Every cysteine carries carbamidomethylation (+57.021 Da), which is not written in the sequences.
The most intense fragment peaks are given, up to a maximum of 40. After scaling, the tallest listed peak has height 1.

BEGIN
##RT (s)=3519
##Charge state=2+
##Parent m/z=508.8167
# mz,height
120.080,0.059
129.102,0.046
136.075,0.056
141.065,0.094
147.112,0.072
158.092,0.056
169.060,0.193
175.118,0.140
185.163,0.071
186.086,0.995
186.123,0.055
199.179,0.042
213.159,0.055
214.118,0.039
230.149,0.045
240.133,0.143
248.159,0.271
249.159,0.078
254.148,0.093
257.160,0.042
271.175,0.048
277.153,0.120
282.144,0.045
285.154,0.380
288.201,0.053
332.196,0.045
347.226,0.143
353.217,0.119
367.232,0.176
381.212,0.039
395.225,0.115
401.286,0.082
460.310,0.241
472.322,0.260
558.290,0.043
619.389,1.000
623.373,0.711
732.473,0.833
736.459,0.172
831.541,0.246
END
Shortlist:
  ANVLFAILR (confidence 0.99)
PTMs: none; Elemental formula: C48H81N13O11; Theoretical neutral mass: 1015.6179 Da; Precursor error: +1.0 ppm; Matched intensity: 62%; Backbone bonds with an ion: 7 of 8; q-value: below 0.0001; Protein: DUF2013 domain-containing protein (CELE_F41G3.6, Q20287); Precursor neutral mass: 1015.619 Da; Order not shown by the fragments: A1-N2
Ions assigned: {"619.389": "y5", "186.086": "b2", "732.473": "y6", "285.154": "b3", "472.322": "y4", "831.541": "y7", "169.060": "b2-NH3", "175.118": "y1", "401.286": "y3", "185.163": "internal VL-CO", "120.080": "Imm-F", "158.092": "a2", "186.123": "internal NV-CO", "213.159": "internal VL", "288.201": "y2", "271.175": "y2-NH3", "332.196": "internal LFA", "257.160": "a3", "214.118": "internal NV", "381.212": "b4-NH3"}

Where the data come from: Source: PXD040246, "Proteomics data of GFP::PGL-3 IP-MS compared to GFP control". In terms of species, the sample is from Caenorhabditis elegans. Recorded for this sample: material: embryos; treatment: heat stress (26 °C); extract: GFP-Trap immunoprecipitation. Proteins were cut into peptides with trypsin. Instrument used: Orbitrap Exploris 480. Fragmentation used: HCD.